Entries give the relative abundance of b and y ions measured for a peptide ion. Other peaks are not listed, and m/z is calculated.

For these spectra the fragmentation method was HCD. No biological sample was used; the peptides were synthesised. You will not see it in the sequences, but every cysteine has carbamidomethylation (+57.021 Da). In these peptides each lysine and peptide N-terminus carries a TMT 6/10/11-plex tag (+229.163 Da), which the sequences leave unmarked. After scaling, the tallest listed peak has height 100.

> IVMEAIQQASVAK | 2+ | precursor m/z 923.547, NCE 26
```
'343.254' '86' = b1+,
'376.276' '74' = y1+,
'442.323' '68' = b2+,
'447.313' '93' = y2+,
'546.381' '26' = y3+,
'573.363' '44' = b3+,
'633.413' '61' = y4+,
'702.406' '67' = b4+,
'702.890' '2' = y11++,
'704.450' '56' = y5+,
'752.424' '2' = y12++,
'773.443' '71' = b5+,
'832.509' '53' = y6+,
'886.527' '100' = b6+,
'960.568' '82' = y7+,
'1014.586' '47' = b7+,
'1073.652' '35' = y8+,
'1142.644' '34' = b8+,
'1144.689' '39' = y9+,
'1213.681' '29' = b9+,
'1273.731' '26' = y10+,
'1300.713' '14' = b10+,
'1399.782' '11' = b11+,
'1404.772' '34' = y11+,
'1470.819' '22' = b12+,
'1503.840' '37' = y12+
```

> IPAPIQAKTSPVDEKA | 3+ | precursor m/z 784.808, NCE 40
```
'343.254' '100' = b1+,
'440.307' '5' = b2+,
'447.313' '15' = y2+,
'511.344' '16' = b3+,
'576.355' '31' = y3+,
'639.421' '4' = b8++,
'689.945' '2' = b9++,
'691.382' '8' = y4+,
'716.924' '3' = y9++,
'721.481' '3' = b5+,
'733.461' '2' = b10++,
'752.443' '7' = y10++,
'790.451' '2' = y5+,
'816.472' '8' = y11++,
'849.540' '2' = b6+,
'873.014' '2' = y12++,
'887.504' '19' = y6+,
'889.035' '2' = b13++,
'921.540' '22' = y13++,
'957.059' '5' = y14++,
'974.536' '10' = y7+,
'1005.585' '24' = y15++,
'1075.583' '10' = y8+,
'1432.841' '2' = y9+,
'1503.878' '2' = y10+
```

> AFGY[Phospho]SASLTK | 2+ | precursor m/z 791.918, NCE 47
```
'301.207' '100' = b1+,
'376.276' '42' = y1+,
'448.276' '33' = b2+,
'477.323' '32' = y2+,
'505.297' '32' = b3+,
'590.407' '9' = y3+,
'677.440' '11' = y4+,
'748.327' '9' = b4+,
'748.477' '3' = y5+,
'835.359' '7' = b5+,
'835.509' '4' = y6+,
'906.396' '5' = b6+,
'993.428' '1' = b7+,
'1078.538' '2' = y7+
```

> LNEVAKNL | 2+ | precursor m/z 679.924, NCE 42
```
'343.254' '58' = b1+,
'457.297' '33' = b2+,
'557.355' '18' = b6++,
'586.340' '100' = b3+,
'603.403' '33' = y3+,
'614.377' '13' = b7++,
'674.440' '45' = y4+,
'685.408' '62' = b4+,
'756.445' '40' = b5+,
'902.551' '8' = y6+,
'1016.594' '23' = y7+
```

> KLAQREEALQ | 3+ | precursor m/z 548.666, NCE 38
```
'147.076' '100' = y1+,
'260.160' '20' = y2+,
'294.218' '22' = b1++,
'350.760' '12' = b2++,
'386.278' '15' = b3++,
'450.308' '14' = b4++,
'528.358' '5' = b5++,
'587.428' '2' = b1+,
'592.879' '5' = b6++,
'657.401' '69' = b7++,
'692.919' '85' = b8++,
'749.461' '41' = b9++,
'873.442' '3' = y7+,
'944.480' '8' = y8+,
'1057.564' '7' = y9+
```

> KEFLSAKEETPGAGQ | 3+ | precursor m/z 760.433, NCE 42
```
'147.076' '100' = y1+,
'204.098' '89' = y2+,
'275.135' '18' = y3+,
'294.218' '18' = b1++,
'332.156' '15' = y4+,
'358.739' '99' = b2++,
'429.209' '89' = y5+,
'432.273' '58' = b3++,
'488.815' '27' = b4++,
'530.257' '7' = y6+,
'532.331' '32' = b5++,
'567.850' '11' = b6++,
'587.428' '34' = b1+,
'716.471' '29' = b2+,
'746.479' '19' = b7++,
'811.000' '29' = b8++,
'863.539' '23' = b3+,
'875.521' '37' = b9++,
'926.045' '14' = b10++,
'976.623' '16' = b4+,
'1003.082' '8' = b12++,
'1063.655' '16' = b5+,
'1134.692' '12' = b6+
```

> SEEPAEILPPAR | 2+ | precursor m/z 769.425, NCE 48
```
'175.119' '89' = y1+,
'246.156' '6' = y2+,
'317.202' '57' = b1+,
'343.209' '22' = y3+,
'398.240' '5' = y7++,
'440.262' '93' = y4+,
'446.245' '82' = b2+,
'553.346' '13' = y5+,
'575.287' '100' = b3+,
'666.430' '11' = y6+,
'672.340' '19' = b4+,
'743.377' '45' = b5+,
'795.472' '2' = y7+,
'866.509' '2' = y8+,
'872.420' '70' = b6+,
'963.562' '17' = y9+,
'985.504' '7' = b7+,
'1092.605' '3' = y10+,
'1221.647' '1' = y11+
```

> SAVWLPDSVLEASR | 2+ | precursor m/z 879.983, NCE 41
```
'175.119' '34' = y1+,
'262.151' '8' = y2+,
'317.202' '49' = b1+,
'333.188' '33' = y3+,
'388.239' '100' = b2+,
'462.231' '7' = y4+,
'487.308' '99' = b3+,
'575.315' '7' = y5+,
'673.387' '53' = b4+,
'674.383' '13' = y6+,
'761.415' '60' = y7+,
'786.471' '34' = b5+,
'876.442' '4' = y8+,
'973.495' '27' = y9+,
'998.551' '4' = b7+,
'1085.583' '3' = b8+,
'1086.579' '9' = y10+,
'1184.651' '1' = b9+,
'1272.658' '10' = y11+,
'1371.727' '3' = y12+,
'1442.764' '3' = y13+,
'1584.847' '1' = b13+
```

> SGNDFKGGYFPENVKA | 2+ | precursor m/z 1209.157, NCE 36
```
'317.202' '13' = b1+,
'447.313' '80' = y2+,
'488.267' '14' = b3+,
'546.381' '33' = y3+,
'603.294' '90' = b4+,
'660.424' '35' = y4+,
'692.867' '10' = b9++,
'750.362' '13' = b5+,
'766.401' '29' = b10++,
'834.480' '12' = y11++,
'879.449' '12' = b12++,
'886.520' '100' = y6+,
'908.014' '49' = y12++,
'936.470' '25' = b13++,
'986.004' '7' = b14++,
'1033.588' '27' = y7+,
'1051.060' '8' = y15++,
'1107.620' '40' = b6+,
'1164.641' '38' = b7+,
'1196.651' '7' = y8+,
'1221.663' '18' = b8+,
'1310.694' '26' = y10+,
'1384.726' '32' = b9+,
'1531.795' '23' = b10+,
'1757.890' '7' = b12+
```

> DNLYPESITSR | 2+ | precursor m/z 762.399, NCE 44
```
'175.119' '48' = y1+,
'262.151' '14' = y2+,
'345.197' '72' = b1+,
'363.199' '9' = y3+,
'459.240' '100' = b2+,
'476.283' '5' = y4+,
'563.315' '18' = y5+,
'572.324' '65' = b3+,
'692.357' '3' = y6+,
'735.387' '34' = b4+,
'789.410' '13' = y7+,
'832.440' '1' = b5+,
'952.473' '3' = y8+,
'961.483' '3' = b6+,
'1048.515' '2' = b7+,
'1065.557' '2' = y9+,
'1161.599' '1' = b8+,
'1179.600' '5' = y10+
```

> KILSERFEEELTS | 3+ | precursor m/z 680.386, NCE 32
```
'106.050' '11' = y1+,
'207.098' '48' = y2+,
'294.218' '12' = b1++,
'320.182' '1' = y3+,
'350.760' '12' = b2++,
'407.302' '13' = b3++,
'450.818' '2' = b4++,
'515.339' '7' = b5++,
'587.428' '2' = b1+,
'593.390' '5' = b6++,
'731.445' '7' = b8++,
'795.966' '18' = b9++,
'860.488' '100' = b10++,
'917.030' '44' = b11++,
'967.554' '5' = b12++,
'1010.479' '2' = y8+,
'1226.554' '4' = y10+,
'1339.638' '2' = y11+
```

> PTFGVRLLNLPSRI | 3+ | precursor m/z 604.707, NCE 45
```
'132.102' '6' = y1+,
'236.648' '4' = y4++,
'288.203' '8' = y2+,
'375.235' '7' = y3+,
'428.271' '38' = b2+,
'444.269' '35' = b6++,
'472.288' '66' = y4+,
'500.811' '7' = b7++,
'557.353' '19' = b8++,
'575.339' '31' = b3+,
'585.372' '18' = y5+,
'614.374' '100' = b9++,
'632.361' '91' = b4+,
'670.916' '23' = b10++,
'699.415' '65' = y6+,
'719.443' '4' = b11++,
'731.429' '28' = b5+,
'743.449' '5' = y13++,
'762.959' '24' = b12++,
'812.499' '47' = y7+,
'925.583' '16' = y8+,
'1113.698' '3' = b8+,
'1227.741' '5' = b9+
```

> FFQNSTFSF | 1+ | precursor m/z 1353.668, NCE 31
```
'253.118' '2' = y2+,
'377.239' '87' = b1+,
'400.187' '1' = y3+,
'524.307' '87' = b2+,
'652.366' '100' = b3+,
'766.409' '98' = b4+,
'853.441' '84' = b5+,
'954.488' '88' = b6+,
'977.436' '1' = y8+,
'1101.557' '51' = b7+,
'1188.589' '40' = b8+
```